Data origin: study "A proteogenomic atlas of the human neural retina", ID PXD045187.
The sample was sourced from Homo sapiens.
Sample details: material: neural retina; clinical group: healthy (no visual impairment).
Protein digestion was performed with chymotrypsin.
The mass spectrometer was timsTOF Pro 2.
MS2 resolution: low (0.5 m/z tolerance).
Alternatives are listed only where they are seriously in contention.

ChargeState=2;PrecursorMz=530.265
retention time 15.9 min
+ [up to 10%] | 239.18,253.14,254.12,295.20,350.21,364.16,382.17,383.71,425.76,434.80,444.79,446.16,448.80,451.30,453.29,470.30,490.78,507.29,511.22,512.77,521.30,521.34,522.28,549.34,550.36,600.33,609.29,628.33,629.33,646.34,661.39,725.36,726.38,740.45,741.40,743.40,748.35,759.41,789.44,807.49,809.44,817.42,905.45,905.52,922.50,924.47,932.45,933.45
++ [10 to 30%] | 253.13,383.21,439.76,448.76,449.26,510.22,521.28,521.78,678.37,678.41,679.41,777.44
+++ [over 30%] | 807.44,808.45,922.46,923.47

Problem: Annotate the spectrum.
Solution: y2 +LY = 295.20, y3 +R = 451.30, y4 +V = 550.36, y5 +Q = 678.41, y6 +E = 807.44, y7 +D = 922.46, b2 +HD = 253.13, b3 +E = 382.17, b4 +Q = 510.22, b5 +V = 609.29, b6^2 +R = 383.21, b7^2 +L = 439.76, y5-NH3 = 661.39, y6-H2O = 789.44, y7-NH3 = 905.52, b3-H2O = 364.16, b6-NH3 = 748.35, precursor-H2O^2 = 521.28, b4 isotope = 511.22

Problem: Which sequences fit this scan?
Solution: HDEQVRLY (99%)

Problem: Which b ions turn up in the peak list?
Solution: b2, b3, b4, b5, b6 and b7.